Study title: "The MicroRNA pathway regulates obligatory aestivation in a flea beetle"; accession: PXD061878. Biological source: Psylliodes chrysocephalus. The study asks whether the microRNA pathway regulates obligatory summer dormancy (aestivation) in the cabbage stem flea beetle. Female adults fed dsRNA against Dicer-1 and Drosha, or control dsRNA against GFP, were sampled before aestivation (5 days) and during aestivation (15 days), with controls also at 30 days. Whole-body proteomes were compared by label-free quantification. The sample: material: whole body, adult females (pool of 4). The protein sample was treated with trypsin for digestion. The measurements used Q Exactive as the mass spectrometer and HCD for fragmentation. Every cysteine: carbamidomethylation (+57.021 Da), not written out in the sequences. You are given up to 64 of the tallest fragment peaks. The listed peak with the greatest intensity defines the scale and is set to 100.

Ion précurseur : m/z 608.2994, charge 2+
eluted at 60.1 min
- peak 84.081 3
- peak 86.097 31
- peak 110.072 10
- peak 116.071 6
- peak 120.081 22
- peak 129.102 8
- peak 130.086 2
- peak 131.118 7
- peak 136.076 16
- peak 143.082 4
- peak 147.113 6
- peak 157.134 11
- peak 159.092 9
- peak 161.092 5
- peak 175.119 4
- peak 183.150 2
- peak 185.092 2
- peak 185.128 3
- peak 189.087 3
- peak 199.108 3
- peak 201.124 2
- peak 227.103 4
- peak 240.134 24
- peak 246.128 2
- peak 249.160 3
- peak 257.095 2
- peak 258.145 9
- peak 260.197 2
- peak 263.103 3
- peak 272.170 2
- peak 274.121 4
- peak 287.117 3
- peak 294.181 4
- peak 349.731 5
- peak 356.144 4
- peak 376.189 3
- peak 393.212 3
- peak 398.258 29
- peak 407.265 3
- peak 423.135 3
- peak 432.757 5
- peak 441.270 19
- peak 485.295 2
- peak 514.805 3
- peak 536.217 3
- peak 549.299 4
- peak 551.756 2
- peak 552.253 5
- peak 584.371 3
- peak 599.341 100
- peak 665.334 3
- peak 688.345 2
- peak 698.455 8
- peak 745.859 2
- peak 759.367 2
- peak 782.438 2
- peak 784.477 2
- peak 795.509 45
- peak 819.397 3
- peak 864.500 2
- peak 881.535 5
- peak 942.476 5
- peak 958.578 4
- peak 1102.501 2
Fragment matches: 84.08 immonium K-NH3; 86.10 immonium L/I; 120.08 immonium F; 129.10 y1-H2O; 130.09 y1-NH3; 147.11 y1; 246.13 a2; 274.12 b2; 294.18 y2; 407.27 y3; 551.76 y8^2+; 782.44 y6; 942.48 y7; 1102.50 y8
Likeliest peptide: LCCDFILFK, probability 99%
Intensity explained: 19% | Bond coverage: 6 of 8 | Protein: Uncharacterized protein (PSYICH_LOCUS10808, A0A9P0GJ84) | Taxon: Psylliodes chrysocephalus | Precursor neutral mass: 1214.584 Da